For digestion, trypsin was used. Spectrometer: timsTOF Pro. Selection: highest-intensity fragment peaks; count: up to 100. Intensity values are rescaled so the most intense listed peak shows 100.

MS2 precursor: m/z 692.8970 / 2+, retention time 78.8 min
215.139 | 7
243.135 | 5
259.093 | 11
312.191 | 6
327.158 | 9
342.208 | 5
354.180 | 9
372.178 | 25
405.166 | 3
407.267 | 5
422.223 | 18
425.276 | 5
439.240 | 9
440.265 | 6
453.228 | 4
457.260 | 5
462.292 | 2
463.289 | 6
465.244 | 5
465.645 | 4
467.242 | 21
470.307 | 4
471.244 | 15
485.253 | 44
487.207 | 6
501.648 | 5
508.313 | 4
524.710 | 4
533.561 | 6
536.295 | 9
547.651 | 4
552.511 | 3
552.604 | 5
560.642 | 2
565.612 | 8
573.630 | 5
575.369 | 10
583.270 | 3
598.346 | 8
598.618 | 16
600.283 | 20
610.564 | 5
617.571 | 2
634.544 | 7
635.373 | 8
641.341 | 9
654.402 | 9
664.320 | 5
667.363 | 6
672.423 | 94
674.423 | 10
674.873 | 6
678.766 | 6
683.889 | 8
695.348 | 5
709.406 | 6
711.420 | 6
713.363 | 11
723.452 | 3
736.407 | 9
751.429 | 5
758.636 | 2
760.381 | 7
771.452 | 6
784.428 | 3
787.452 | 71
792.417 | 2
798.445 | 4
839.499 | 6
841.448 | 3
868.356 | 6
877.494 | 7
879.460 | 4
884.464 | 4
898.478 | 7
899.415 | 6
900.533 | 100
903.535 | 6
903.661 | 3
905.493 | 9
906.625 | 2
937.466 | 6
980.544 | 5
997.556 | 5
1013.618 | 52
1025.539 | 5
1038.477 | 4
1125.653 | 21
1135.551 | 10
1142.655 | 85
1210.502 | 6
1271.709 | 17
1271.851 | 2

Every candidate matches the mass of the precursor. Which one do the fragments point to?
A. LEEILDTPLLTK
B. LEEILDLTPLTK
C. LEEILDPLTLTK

C, which is LEEILDPLTLTK.

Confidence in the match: very high, 99%
Assigned peaks: 215.139 a2 | 243.135 b2 | 259.093 internal-EE | 312.191 internal-PLT | 372.178 b3 | 425.276 internal-PLTL | 457.260 a4 | 462.292 y4 | 467.242 b4-H2O | 471.244 internal-EILD | 485.253 b4 | 575.369 y5 | 598.346 b5 | 654.402 y6-H2O | 672.423 y6 | 683.889 prec-H2O++ | 695.348 b6-H2O | 713.363 b6 | 787.452 y7 | 792.417 b7-H2O | 900.533 y8 | 905.493 b8-H2O | 1013.618 y9 | 1125.653 y10-NH3 | 1142.655 y10 | 1271.709 y11